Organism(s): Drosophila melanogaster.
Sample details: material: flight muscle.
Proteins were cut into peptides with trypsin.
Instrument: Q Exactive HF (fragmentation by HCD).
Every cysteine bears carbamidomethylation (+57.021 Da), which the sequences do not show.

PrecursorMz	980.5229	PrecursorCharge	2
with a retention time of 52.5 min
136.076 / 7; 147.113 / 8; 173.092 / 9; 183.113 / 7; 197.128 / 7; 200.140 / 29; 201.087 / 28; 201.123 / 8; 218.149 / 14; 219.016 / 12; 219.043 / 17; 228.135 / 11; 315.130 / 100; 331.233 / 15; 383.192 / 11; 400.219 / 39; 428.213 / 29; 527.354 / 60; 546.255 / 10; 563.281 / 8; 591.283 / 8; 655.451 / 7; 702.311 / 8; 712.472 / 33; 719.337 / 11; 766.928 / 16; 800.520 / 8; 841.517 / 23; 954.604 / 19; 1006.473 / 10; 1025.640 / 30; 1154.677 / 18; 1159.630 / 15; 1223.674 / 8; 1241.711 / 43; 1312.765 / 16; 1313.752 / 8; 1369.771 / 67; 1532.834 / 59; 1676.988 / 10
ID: AENIYGASEALEGKPVLAK
Reliability: high
Next best: none found
Formula: C87H142N22O29
Theoretical neutral mass: 1959.0313 Da
Intensity explained: 86%
Backbone bonds with an ion: 16 of 18
Species: Drosophila melanogaster
Matched peaks: y1 at 147.113, y2 at 218.149, y3 at 331.233, y5 at 527.354, y6 at 655.451, y7 at 712.472, y8 at 841.517, y9 at 954.604, y10 at 1025.640, y11 at 1154.677, y12 at 1241.711, y13 at 1312.765, y14 at 1369.771, y15 at 1532.834, y15^2 at 766.928, b2 at 201.087, b3 at 315.130, b4 at 428.213, b5 at 591.283, b7 at 719.337, y2-H2O at 200.140, y2-NH3 at 201.123, b7-NH3 at 702.311, a2 at 173.092, a4 at 400.219, a5 at 563.281, internal PV at 197.128, internal NI at 228.135, immonium Y at 136.076